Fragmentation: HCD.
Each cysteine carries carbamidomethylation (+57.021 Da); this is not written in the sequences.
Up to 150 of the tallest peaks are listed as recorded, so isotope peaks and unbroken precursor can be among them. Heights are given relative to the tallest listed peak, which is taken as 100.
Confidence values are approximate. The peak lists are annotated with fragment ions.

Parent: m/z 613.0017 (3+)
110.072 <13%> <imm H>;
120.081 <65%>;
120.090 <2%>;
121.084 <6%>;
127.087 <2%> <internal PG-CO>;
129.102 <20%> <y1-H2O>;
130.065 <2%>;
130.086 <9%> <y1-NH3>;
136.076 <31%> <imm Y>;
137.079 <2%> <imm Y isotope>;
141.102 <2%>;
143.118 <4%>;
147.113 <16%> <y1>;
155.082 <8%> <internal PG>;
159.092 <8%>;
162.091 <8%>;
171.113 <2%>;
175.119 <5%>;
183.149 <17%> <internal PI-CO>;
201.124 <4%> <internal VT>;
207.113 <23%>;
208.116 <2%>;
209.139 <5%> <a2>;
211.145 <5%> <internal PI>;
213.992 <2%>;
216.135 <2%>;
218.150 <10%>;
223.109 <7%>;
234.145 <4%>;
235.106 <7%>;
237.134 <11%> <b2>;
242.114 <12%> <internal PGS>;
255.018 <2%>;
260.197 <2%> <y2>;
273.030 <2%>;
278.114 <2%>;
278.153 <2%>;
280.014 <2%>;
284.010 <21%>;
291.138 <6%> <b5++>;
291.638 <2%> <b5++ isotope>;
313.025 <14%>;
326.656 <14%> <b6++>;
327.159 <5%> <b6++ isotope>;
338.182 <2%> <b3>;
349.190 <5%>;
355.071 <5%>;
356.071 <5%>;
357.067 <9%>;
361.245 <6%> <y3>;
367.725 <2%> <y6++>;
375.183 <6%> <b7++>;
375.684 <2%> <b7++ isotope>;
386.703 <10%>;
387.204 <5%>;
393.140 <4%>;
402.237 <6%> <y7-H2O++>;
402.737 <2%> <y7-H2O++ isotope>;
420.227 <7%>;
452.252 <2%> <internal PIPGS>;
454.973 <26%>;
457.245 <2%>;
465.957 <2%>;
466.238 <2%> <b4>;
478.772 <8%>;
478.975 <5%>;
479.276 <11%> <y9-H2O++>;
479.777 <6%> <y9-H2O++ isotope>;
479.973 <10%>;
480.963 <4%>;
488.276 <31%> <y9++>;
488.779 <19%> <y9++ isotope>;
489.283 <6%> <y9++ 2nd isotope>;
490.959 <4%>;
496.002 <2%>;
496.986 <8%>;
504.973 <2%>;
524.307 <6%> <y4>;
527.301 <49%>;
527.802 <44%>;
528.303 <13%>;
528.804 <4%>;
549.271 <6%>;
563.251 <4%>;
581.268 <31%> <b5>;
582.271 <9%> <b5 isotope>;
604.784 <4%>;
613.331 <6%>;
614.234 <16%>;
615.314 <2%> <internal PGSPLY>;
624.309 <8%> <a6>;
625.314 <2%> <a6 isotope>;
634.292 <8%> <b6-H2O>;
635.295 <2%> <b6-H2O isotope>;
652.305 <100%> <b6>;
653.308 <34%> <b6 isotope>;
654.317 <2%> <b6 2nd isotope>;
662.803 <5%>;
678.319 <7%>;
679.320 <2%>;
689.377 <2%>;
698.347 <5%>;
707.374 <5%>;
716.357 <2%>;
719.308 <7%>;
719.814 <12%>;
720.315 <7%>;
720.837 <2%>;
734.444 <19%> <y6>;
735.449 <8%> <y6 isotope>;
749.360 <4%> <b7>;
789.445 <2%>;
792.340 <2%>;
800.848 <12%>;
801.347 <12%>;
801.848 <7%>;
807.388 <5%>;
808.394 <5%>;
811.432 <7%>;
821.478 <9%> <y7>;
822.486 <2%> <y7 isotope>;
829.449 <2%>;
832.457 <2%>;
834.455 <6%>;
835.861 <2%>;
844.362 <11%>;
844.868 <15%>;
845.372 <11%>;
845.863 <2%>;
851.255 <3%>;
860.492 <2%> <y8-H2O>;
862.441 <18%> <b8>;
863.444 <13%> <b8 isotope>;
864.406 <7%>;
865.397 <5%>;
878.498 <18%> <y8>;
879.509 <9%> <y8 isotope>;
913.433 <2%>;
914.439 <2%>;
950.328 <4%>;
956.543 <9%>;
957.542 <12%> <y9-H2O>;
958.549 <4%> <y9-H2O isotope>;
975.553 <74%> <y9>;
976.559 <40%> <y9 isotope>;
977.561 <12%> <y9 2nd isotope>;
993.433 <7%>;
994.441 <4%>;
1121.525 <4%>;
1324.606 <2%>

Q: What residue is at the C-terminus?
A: It is lysine (K).

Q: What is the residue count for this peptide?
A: 17 residues in total.

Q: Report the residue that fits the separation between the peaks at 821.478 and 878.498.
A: Taking the difference yields 57.020, in agreement with glycine (G), residue mass 57.021.

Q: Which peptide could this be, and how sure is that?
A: HVTQDAPIPGSPLYTIK [99%]

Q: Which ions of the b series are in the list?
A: b2, b3, b4, b5, b6, b7 and b8.

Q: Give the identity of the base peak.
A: The ion at m/z 652.305 is b6, corresponding to the first 6 residues (HVTQDA), charge 1+.

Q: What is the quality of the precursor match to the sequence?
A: Using the theoretical m/z of 613.0000, one obtains an error of +2.8 ppm.

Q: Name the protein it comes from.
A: 116 kDa U5 small nuclear ribonucleoprotein component (EFTUD2, Q15029), residues 856 to 872.